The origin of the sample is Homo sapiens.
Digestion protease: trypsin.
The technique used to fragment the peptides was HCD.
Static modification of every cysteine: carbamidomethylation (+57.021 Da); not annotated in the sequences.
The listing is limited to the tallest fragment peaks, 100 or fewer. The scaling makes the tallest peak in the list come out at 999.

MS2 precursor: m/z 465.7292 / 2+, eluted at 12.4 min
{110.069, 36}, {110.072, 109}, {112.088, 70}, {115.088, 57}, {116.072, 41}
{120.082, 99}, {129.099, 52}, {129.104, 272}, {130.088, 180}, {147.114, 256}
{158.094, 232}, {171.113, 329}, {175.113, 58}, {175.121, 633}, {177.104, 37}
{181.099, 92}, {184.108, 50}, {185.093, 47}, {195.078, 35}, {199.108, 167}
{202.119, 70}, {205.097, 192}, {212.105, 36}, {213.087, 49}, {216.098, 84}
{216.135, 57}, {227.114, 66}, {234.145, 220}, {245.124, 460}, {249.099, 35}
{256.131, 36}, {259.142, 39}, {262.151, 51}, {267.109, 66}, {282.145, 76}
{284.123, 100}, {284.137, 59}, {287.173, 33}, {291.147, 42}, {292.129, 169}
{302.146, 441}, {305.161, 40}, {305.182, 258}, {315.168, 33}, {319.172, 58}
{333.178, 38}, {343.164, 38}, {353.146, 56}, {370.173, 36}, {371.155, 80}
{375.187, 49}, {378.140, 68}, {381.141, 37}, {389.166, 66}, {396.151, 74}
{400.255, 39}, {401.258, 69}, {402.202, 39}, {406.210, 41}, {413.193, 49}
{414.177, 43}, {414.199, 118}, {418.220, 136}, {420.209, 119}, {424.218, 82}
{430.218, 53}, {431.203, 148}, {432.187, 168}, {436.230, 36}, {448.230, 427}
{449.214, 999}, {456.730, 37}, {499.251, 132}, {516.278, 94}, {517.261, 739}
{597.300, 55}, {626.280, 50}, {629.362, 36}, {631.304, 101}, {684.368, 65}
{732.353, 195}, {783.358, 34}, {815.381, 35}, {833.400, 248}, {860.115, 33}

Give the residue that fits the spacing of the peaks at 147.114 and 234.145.
A difference of 87.031 is observed; it matches serine (S), residue mass 87.032.

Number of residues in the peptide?
9 amino acid residues.

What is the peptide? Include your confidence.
{"PTTNPN(+0.98)ASK": "99%"}

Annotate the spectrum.
517.261 -> y5+ | 171.113 -> a2+ | 129.104 -> y1-H2O+ | 305.182 -> y3+ | 147.114 -> y1+ | 833.400 -> y8+ | 234.145 -> y2+ | 732.353 -> y7+ | 130.088 -> y1-NH3+ | 199.108 -> b2+ | 499.251 -> y5-H2O+ | 420.209 -> y4+ | 414.199 -> b4+ | 631.304 -> y6+ | 284.123 -> internal PN(+0.98)A | 181.099 -> b2-H2O+ | 371.155 -> internal PN(+0.98)AS | 282.145 -> b3-H2O+ | 216.135 -> y2-H2O+ | 626.280 -> b6+ | 402.202 -> y4-H2O+ | 287.173 -> y3-H2O+

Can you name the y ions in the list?
y1, y2, y3, y4, y5, y6, y7 and y8.

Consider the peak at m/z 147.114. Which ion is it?
Identity of m/z 147.114: y1+ - the last residue (K), charge 1+.

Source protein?
Cysteine and glycine-rich protein 1 (CSRP1, P21291), residues 100 to 108.

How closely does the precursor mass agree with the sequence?
The theoretical m/z is 465.7300, which gives an error of -1.7 ppm.